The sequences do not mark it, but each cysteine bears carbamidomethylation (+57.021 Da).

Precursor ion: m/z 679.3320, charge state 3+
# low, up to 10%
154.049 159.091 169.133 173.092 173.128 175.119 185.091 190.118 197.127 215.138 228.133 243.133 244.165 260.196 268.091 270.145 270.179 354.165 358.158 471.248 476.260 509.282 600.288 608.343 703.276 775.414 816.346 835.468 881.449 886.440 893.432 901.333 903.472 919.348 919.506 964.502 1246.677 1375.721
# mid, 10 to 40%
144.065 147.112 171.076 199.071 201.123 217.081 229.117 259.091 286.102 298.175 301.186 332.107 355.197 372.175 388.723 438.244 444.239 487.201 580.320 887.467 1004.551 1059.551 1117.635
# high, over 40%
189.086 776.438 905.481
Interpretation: DTSEDIEELVEPVAAHGPK
Match probability: 0.99
Runners-up: none
Error: -0.2 ppm
Matched intensity: 71%
Bond coverage: 13 of 18
Protein: 26S proteasome non-ATPase regulatory subunit 1 (PSMD1, Q99460)
Measured neutral mass: 2034.974 Da
Residues the ladder does not order: D1-T2, S3-I6, P12-V13
Ion assignments: y8 (776.44); y9 (905.48); a2 (189.09); y10 (1004.55); b2 (217.08); b2-H2O (199.07); internal-SED (332.11); y8++ (388.72); y6 (580.32); internal-IEE (372.18); internal-DI-CO (201.12); y9-H2O (887.47); y4 (438.24); y9-H2O++ (444.24); b3-H2O (286.10); y11 (1117.64); internal-DI (229.12); y3 (301.19); internal-EE (259.09); internal-EDIE (487.20); y1 (147.11); y5 (509.28); internal-IE (243.13); y2 (244.17); internal-IE-CO (215.14); y13 (1375.72); internal-PVAAH (476.26); y12 (1246.68); internal-PV-CO (169.13); internal-EDI (358.16); b8 (919.35); internal-IEE-H2O (354.17); internal-PV (197.13); b8-H2O (901.33)

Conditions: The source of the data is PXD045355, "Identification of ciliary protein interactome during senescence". The specimen is from Homo sapiens. The study asks how the ciliary protein FBF1 moves from the ciliary base to the nucleus during senescence in stressed renal epithelial cells. BirA-based proximity labelling with FBF1 as bait (compared with BirA alone) was done in unirradiated cells and 10 days after ionizing radiation. APEX2 proximity labelling with CENEXIN1 (ODF2) as bait (compared with APEX2 alone) identified further interactors. Sample conditions: strain: RPTEC/TERT1; material: renal proximal tubular epithelial cells; genotype: APEX2 only; extract: streptavidin enrichment of biotinylated proteins. The digestion used trypsin. Run on Q Exactive.